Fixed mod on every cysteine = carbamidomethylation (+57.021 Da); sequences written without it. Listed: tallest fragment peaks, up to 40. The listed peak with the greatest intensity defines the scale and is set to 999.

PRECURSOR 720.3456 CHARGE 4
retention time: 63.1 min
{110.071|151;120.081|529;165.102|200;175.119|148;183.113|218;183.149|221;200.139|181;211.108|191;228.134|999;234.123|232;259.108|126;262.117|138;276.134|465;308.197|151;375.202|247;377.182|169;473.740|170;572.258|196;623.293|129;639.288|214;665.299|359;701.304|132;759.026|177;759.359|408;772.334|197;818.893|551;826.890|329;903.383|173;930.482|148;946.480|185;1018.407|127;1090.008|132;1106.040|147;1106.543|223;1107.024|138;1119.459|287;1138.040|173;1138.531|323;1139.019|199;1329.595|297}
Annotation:
| m/z | ion |
|---|---|
| 175.12 | y1 |
| 572.26 | y4 |
| 701.30 | y5 |
| 772.33 | y6 |
| 903.38 | y7 |
| 1018.41 | y8 |
| 1119.46 | y9 |
| 1329.60 | y11 |
| 665.30 | y11^2 |
| 818.89 | y14^2 |
| 1138.04 | y20^2 |
| 759.03 | y20^3 |
| 228.13 | b2 |
| 375.20 | b3 |
| 1106.04 | y20-64^2 |
| 211.11 | b2-17 |
| 200.14 | a2 |
| 234.12 | int(NF-28) |
| 262.12 | int(NF) |
| 276.13 | int(FQ) |
| 308.20 | int(PPI) |
| 377.18 | int(FQT) |
| 639.29 | int(PGM(ox)LSH) |
| 110.07 | Imm-H |
| 120.08 | Imm-F |
| 759.36 | y20^3+i |
| 1106.54 | y20-64^2+i |
Top candidate: INFQTPGM(ox)LSHPPIPITDMAEHMER (98%)
Modified residues: oxidation on M8 | Bonds covered: 12 of 24 | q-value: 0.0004 | Measured neutral mass: 2877.353 Da

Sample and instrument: The study covers Mus musculus and Rattus norvegicus. The peptides come from proteins digested with trypsin.